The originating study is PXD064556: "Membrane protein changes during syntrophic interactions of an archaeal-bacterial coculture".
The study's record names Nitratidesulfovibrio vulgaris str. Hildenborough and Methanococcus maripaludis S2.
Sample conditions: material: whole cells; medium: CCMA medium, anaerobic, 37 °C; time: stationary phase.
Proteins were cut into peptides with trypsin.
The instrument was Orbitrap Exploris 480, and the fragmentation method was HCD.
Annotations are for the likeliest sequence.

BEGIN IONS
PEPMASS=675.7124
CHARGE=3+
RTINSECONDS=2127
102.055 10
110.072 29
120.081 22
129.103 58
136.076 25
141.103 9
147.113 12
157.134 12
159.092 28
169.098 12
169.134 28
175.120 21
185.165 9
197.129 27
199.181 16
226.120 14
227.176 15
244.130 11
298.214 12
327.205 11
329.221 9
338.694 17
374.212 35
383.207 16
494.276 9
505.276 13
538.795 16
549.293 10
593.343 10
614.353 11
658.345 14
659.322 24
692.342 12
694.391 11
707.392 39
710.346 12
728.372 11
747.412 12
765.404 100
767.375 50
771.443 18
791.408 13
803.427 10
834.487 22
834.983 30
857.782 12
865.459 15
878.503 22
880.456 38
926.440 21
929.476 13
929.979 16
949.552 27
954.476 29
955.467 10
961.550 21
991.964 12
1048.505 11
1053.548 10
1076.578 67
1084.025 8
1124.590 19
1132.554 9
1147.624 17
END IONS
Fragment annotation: 175.12 = y(1), 710.35 = y(6), 767.38 = y(7), 880.46 = y(8), 1076.58 = y(10), 538.80 = y(10) 2+, 1147.62 = y(11), 494.28 = b(5), 593.34 = b(6), 694.39 = b(7), 878.50 = b(9), 949.55 = b(10), 692.34 = y(6)-H2O, 338.69 = b(7)-H2O 2+, 747.41 = b(8)-H2O, 374.21 = b(8)-H2O 2+, 226.12 = int TAA-H2O, 244.13 = int TAA, 102.06 = Imm-E, 110.07 = Imm-H, 136.08 = Imm-Y
Proposed peptide: HSLGVVTALAPVIGYETAAR, 0.90
Chemical formula: C91H149N25O27 | Calculated mass: 2024.1055 Da | Precursor error: +4.9 ppm | Matched intensity: 36% | Cleavages seen: 9 of 19 | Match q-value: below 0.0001 | Protein: Aspartate ammonia-lyase (aspA, Q72AW9) | Residues: 404-423 | Precursor neutral mass: 2024.115 Da | Order not fixed by the main ion series: H1-V5, A8-L9, P11-V12, Y15-A19